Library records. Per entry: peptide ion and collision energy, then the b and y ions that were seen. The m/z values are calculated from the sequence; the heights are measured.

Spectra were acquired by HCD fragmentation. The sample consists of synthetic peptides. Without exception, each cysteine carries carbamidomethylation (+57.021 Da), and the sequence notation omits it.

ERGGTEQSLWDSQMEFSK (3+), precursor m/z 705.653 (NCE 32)
147.113 67 y1
234.145 37 y2
381.213 52 y3
423.191 15 b8++
501.242 19 b5
510.256 31 y4
572.773 16 b10++
579.250 9 y9++
630.284 72 b6
641.296 50 y5
758.343 34 b7
845.375 85 b8
856.387 66 y7
958.459 100 b9
971.414 96 y8
1144.538 9 b10
1157.493 92 y9
1259.565 8 b11

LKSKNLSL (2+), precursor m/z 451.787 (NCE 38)
132.102 98 y1
219.134 100 y2
242.186 34 b2
286.182 5 b5++
329.218 14 b3
332.218 7 y3
342.724 5 b6++
386.240 11 b7++
395.245 20 y7++
446.261 7 y4
457.313 10 b4
571.356 46 b5
574.356 23 y5
661.388 87 y6
684.440 11 b6
771.472 19 b7
789.483 55 y7

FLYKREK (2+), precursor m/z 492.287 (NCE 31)
147.113 2 y1
261.160 16 b2
354.713 2 b5++
362.211 21 y5++
418.753 23 y6++
432.257 11 y3
560.352 23 y4
708.419 5 b5
723.415 100 y5
836.499 17 y6

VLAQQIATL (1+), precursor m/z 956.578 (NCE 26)
213.160 9 b2
233.150 2 y2
284.197 7 b3
304.187 1 y3
412.255 27 b4
540.314 94 b5
545.329 20 y5
653.398 100 b6
673.388 9 y6
724.435 61 b7
744.425 5 y7
825.483 30 b8
857.509 1 y8

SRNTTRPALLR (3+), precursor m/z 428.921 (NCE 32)
175.119 52 y1
230.119 1 b4++
244.140 8 b2
280.643 1 b5++
285.192 23 y5++
288.203 8 y2
358.183 6 b3
358.694 48 b6++
363.243 4 y6++
401.287 15 y3
407.220 3 b7++
413.767 11 y7++
442.738 16 b8++
459.231 12 b4
464.290 22 y8++
472.324 20 y4
499.281 39 b9++
521.312 67 y9++
555.823 26 b10++
560.279 12 b5
569.377 100 y5

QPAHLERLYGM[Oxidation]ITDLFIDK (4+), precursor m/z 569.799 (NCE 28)
147.113 12 y1
226.119 3 b2
261.650 5 y4++
262.140 29 y2
318.192 3 y5++
375.224 30 y3
426.229 9 y7++
522.292 50 y4
547.299 5 b5
583.309 3 b10++
635.376 39 y5
656.827 12 b11++
713.369 5 b12++
716.710 5 y18+++
750.403 100 y6
821.406 5 b14++
851.451 58 y7
865.445 5 y14++
921.987 5 y15++
964.535 11 y8

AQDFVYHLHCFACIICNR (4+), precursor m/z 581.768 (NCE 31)
175.119 8 y1
200.103 21 b2
225.100 2 y3++
281.642 6 y4++
289.162 5 y2
315.130 8 b3
418.199 2 y6++
449.193 91 y3
497.228 2 b12+++
561.267 2 b5
562.277 100 y4
636.285 12 b10++
675.361 34 y5
708.990 4 y16+++
709.819 17 b11++
745.338 33 b12++
825.353 25 b13++
835.391 30 y6
882.400 11 y13++
906.428 11 y7
931.934 7 y14++
1111.532 3 b9
1213.527 2 y9

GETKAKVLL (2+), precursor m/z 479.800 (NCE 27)
132.102 20 y1
187.071 43 b2
245.186 45 y2
288.119 9 b3
336.244 5 y6++
344.254 3 y3
357.711 6 b7++
386.768 100 y7++
414.253 70 b8++
416.214 3 b4
451.289 4 y8++
472.349 8 y4
487.251 11 b5
543.386 34 y5
615.346 17 b6
671.481 18 y6
714.414 47 b7
772.529 24 y7
827.499 17 b8

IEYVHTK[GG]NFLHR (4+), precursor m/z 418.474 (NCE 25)
156.593 5 y2++
175.119 17 y1
213.135 3 y3++
243.134 24 b2
286.669 6 y4++
312.178 56 y2
321.666 1 b5++
343.690 4 y5++
372.190 3 b6++
389.544 24 y8+++
406.197 3 b3
416.212 1 b9+++
422.567 15 y9+++
425.262 42 y3
464.759 7 y6++
476.921 100 y10+++
515.283 35 y7++
519.936 45 y11+++
572.330 24 y4
583.812 80 y8++
623.814 2 b9++
633.347 43 y9++
686.373 24 y5
714.878 11 y10++
743.372 2 b6
928.511 2 y6
1029.559 5 y7

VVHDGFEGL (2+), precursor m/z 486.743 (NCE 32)
132.102 98 y1
189.123 100 y2
199.144 2 b2
336.203 38 b3
392.685 3 b7++
451.230 22 b4
508.251 34 b5
655.320 60 b6
774.342 3 y7
784.362 38 b7
841.384 37 b8
873.410 2 y8

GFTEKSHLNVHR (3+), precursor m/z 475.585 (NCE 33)
175.119 32 y1
205.097 26 b2
206.127 1 y3++
263.148 2 y4++
306.145 7 b3
312.178 17 y2
319.690 8 y5++
388.220 15 y6++
394.190 5 b7++
411.246 18 y3
431.736 21 y7++
450.732 2 b8++
495.783 49 y8++
507.754 3 b9++
525.289 66 y4
560.305 30 y9++
610.828 100 y10++
638.373 39 y5
650.314 2 b6
684.363 2 y11++
775.432 21 y6
787.373 7 b7
862.464 31 y7
990.559 7 y8

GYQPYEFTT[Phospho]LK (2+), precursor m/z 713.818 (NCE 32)
147.113 15 y1
221.092 41 b2
260.197 9 y2
349.151 14 b3
441.211 3 y3
539.746 10 y8++
542.259 7 y4
689.327 17 y5
818.370 8 y6
1078.486 100 y8

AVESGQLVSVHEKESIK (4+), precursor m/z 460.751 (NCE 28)
147.113 9 y1
171.113 19 b2
260.197 2 y2
300.155 6 b3
347.229 4 y3
385.884 4 y10+++
387.187 4 b4
435.738 30 y7++
444.209 4 b5
476.271 3 y4
485.272 11 y8++
514.282 2 y14+++
528.788 100 y9++
572.267 13 b6
578.322 86 y10++
604.366 4 y5
634.864 44 y11++
685.352 6 b7
698.893 2 y12++
727.404 9 y13++
733.409 9 y6
770.920 8 y14++
870.468 10 y7
871.452 5 b9
969.536 2 y8
1056.568 5 y9